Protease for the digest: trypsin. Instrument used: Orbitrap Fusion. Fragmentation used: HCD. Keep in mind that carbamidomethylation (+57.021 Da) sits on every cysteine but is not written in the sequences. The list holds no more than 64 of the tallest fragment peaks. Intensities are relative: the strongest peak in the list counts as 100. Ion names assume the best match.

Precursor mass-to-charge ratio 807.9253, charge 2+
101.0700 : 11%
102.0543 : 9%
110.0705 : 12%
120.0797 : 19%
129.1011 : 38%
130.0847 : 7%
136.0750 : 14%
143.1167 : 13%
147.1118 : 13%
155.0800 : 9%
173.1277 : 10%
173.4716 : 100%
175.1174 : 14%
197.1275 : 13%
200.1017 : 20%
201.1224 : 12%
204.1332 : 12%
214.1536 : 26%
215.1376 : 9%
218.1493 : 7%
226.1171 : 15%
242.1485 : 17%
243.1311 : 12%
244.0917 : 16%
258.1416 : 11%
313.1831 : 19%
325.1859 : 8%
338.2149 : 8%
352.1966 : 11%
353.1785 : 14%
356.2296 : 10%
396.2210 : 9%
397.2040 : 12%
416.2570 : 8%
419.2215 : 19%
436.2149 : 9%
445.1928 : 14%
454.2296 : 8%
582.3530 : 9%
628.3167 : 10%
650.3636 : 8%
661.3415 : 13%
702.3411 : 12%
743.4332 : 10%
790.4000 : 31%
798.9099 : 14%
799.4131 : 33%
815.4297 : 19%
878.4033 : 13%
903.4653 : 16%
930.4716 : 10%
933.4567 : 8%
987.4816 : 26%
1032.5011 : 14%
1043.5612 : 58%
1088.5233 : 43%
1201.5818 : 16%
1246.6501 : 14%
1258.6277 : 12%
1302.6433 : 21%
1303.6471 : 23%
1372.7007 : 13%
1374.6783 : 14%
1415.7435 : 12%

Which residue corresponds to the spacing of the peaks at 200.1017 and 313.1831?
The peaks are 113.0814 apart, matching leucine or isoleucine (L/I) with residue mass 113.0841.

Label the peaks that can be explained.
y1 = 175.1174 | y3 = 416.2570 | y6 = 702.3411 | y7 = 815.4297 | y8 = 930.4716 | y9 = 987.4816 | y10 = 1088.5233 | y12 = 1302.6433 | y13 = 1415.7435 | b2 = 200.1017 | b3 = 313.1831 | b4-18 = 396.2210 | b4-17 = 397.2040 | a1 = 101.0700 | precursor-18^2 = 798.9099 | precursor-17^2 = 799.4131 | y12+i = 1303.6471

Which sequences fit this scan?
QALTITGDLGNDIQR - very strong

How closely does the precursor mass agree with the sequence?
m/z (calc) = 807.9259; error = -0.8 ppm.

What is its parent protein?
Phospholipid-transporting ATPase (ROHU_024247, A0A498MS47), residues 185 to 199 (shared; other genes: 2).